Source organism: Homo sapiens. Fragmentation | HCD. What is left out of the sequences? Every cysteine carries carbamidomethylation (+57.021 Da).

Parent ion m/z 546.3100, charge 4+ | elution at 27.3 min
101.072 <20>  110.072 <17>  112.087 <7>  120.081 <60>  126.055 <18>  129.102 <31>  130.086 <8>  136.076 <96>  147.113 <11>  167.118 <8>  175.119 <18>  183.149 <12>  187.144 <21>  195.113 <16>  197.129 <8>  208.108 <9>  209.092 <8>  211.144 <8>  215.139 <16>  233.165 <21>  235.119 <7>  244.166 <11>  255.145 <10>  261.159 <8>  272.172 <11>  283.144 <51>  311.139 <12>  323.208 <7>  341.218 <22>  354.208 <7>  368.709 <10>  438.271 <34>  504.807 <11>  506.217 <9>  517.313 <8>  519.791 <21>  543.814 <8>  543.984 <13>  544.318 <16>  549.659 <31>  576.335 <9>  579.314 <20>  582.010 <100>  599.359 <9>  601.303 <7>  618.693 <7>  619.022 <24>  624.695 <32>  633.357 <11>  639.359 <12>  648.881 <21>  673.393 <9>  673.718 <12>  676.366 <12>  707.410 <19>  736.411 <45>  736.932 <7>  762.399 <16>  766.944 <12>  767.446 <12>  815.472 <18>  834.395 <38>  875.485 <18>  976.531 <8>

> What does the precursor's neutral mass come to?
The neutral mass is 2181.211 Da, from (m/z − 1.00728) × 4.

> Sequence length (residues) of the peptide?
Length: 19 residues.

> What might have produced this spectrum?
* YFQPPPRPLPPRPPAAQPR - 90%

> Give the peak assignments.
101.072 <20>[imm. Q]  110.072 <17>[?]  112.087 <7>[imm. R-NH3]  120.081 <60>[imm. F]  126.055 <18>[?]  129.102 <31>[?]  130.086 <8>[?]  136.076 <96>[imm. Y]  147.113 <11>[?]  167.118 <8>[int(PP-CO)]  175.119 <18>[y1]  183.149 <12>[int(PL-CO)]  187.144 <21>[?]  195.113 <16>[int(PP)]  197.129 <8>[?]  208.108 <9>[?]  209.092 <8>[?]  211.144 <8>[int(PL)]  215.139 <16>[?]  233.165 <21>[?]  235.119 <7>[?]  244.166 <11>[?]  255.145 <10>[y2-NH3]  261.159 <8>[?]  272.172 <11>[y2]  283.144 <51>[a2]  311.139 <12>[b2]  323.208 <7>[?]  341.218 <22>[?]  354.208 <7>[?]  368.709 <10>[y7^2]  438.271 <34>[?]  504.807 <11>[?]  506.217 <9>[?]  517.313 <8>[y14^3]  519.791 <21>[?]  543.814 <8>[y10^2]  543.984 <13>[?]  544.318 <16>[?]  549.659 <31>[y15^3]  576.335 <9>[?]  579.314 <20>[?]  582.010 <100>[y16^3]  599.359 <9>[?]  601.303 <7>[?]  618.693 <7>[?]  619.022 <24>[?]  624.695 <32>[y17^3]  633.357 <11>[?]  639.359 <12>[y6]  648.881 <21>[y12^2]  673.393 <9>[?]  673.718 <12>[y18^3]  676.366 <12>[?]  707.410 <19>[?]  736.411 <45>[y7]  736.932 <7>[?]  762.399 <16>[?]  766.944 <12>[y14-NH3^2]  767.446 <12>[y14-NH3^2 iso1]  815.472 <18>[y15-NH3^2]  834.395 <38>[?]  875.485 <18>[y8-NH3]  976.531 <8>[?]

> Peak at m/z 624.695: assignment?
The peak at m/z 624.695 is assigned to y17^3, which represents the last 17 residues (QPPPRPLPPRPPAAQPR), charge 3+.

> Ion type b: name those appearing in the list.
b2.